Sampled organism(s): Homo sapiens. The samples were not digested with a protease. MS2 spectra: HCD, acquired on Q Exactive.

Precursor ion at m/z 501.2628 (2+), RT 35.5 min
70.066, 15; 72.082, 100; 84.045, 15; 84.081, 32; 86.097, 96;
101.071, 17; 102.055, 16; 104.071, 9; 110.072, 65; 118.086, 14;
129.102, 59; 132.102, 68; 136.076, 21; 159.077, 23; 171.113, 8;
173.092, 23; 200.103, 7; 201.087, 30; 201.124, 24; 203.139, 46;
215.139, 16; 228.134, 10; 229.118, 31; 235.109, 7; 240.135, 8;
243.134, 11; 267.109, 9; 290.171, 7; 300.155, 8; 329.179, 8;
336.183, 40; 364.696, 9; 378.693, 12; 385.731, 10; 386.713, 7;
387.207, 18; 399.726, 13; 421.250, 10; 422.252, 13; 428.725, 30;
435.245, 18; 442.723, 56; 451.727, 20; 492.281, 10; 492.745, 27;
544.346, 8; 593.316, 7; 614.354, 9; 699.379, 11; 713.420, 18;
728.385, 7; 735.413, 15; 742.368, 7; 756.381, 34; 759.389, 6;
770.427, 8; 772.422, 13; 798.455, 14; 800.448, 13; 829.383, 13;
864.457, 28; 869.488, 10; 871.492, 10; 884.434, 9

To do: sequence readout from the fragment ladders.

With m/z 501.2628 and charge 2+, the precursor has a neutral mass of 1000.511 Da.

y ions: C-terminus first, starting mass water plus a proton (19.018):
y1 118.086: +99.068 = V
y 735.413: +617.327 = a stretch that the mass alone does not identify
y 864.457: +129.044 = E
Intact peptide (MH+) less the final y ion: 137.06 = H

b series read N-terminus first; origin at a proton (1.007):
b2 267.109: +266.102 = a gap that fits E + H (order open)
b 593.316: +326.207 = a stretch that the mass alone does not identify
b 756.381: +163.065 = Y
b 884.434: +128.053 = Q
Step from the final b ion to the whole peptide (MH+ - H2O): 99.07 = V

Putting the steps together: HE<326.207>YQV. This is not a full sequence.

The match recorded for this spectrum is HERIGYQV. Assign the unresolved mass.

RIG weighs 326.207, for the gap of 326.207.
Peptide mass: 1000.509 Da (calculated).

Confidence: confident, 99%
Fragment annotation: y(1) at 118.086 | y(6) at 735.413 | y(7) at 864.457 | b(2) at 267.109 | b(5) at 593.316 | b(6) at 756.381 | b(6)^2 at 378.693 | b(7) at 884.434 | b(7)^2 at 442.723 | y(2)-18 at 228.134 | y(2)-17 at 229.118 | a(6) at 728.385 | parent-17^2 at 492.745 | imm. V at 72.082 | imm. E-18 at 84.045 | imm. L/I at 86.097 | imm. Q at 101.071 | imm. E at 102.055 | imm. H at 110.072 | imm. Y at 136.076
Probable co-eluting peptide: KEKEVVSAL, 2+, precursor 501.80. Ions: y(1) at 132.102 | y(2) at 203.139 | y(3) at 290.171 | b(5) at 614.354 | b(6) at 713.420 | b(7) at 800.448 | b(8) at 871.492